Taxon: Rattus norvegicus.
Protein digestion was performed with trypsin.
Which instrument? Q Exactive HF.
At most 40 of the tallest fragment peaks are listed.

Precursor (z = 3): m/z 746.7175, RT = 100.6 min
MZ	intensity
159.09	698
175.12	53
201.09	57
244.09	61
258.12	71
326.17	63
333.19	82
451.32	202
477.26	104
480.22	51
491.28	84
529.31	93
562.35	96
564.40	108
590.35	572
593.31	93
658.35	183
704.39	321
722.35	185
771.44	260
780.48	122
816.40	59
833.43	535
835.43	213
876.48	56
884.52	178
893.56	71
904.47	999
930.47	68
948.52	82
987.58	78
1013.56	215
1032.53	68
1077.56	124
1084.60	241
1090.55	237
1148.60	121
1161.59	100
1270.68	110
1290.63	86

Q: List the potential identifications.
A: [TMTpro]-DGLNEAWAELLELM[Oxidation]GTR (0.99)

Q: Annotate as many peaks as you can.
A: 159.09 [imm. W]; 175.12 [y1]; 201.09 [EA internal]; 244.09 [NE internal]; 258.12 [AW internal]; 333.19 [y3]; 477.26 [b2]; 480.22 [y4]; 529.31 [y5-CH4SO]; 562.35 [a3]; 590.35 [b3]; 593.31 [y5]; 658.35 [y6-CH4SO]; 704.39 [b4]; 722.35 [y6]; 771.44 [y7-CH4SO]; 816.40 [b5-NH3]; 833.43 [b5]; 835.43 [y7]; 876.48 [a6]; 884.52 [y8-CH4SO]; 904.47 [b6]; 948.52 [y8]; 1013.56 [y9-CH4SO]; 1077.56 [y9]; 1084.60 [y10-CH4SO]; 1090.55 [b7]; 1148.60 [y10]; 1161.59 [b8]; 1270.68 [y11-CH4SO]; 1290.63 [b9]

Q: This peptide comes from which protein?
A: Spectrin, beta, non-erythrocytic 4 (Sptbn4, A0A0G2K677), residues 1854 to 1870; number of other genes with the same peptide: 1.

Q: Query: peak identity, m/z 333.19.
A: The peak at m/z 333.19 is assigned to y3, which represents the last 3 residues (GTR), charge 1+.

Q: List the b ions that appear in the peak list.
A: b2, b3, b4, b5, b6, b7, b8 and b9.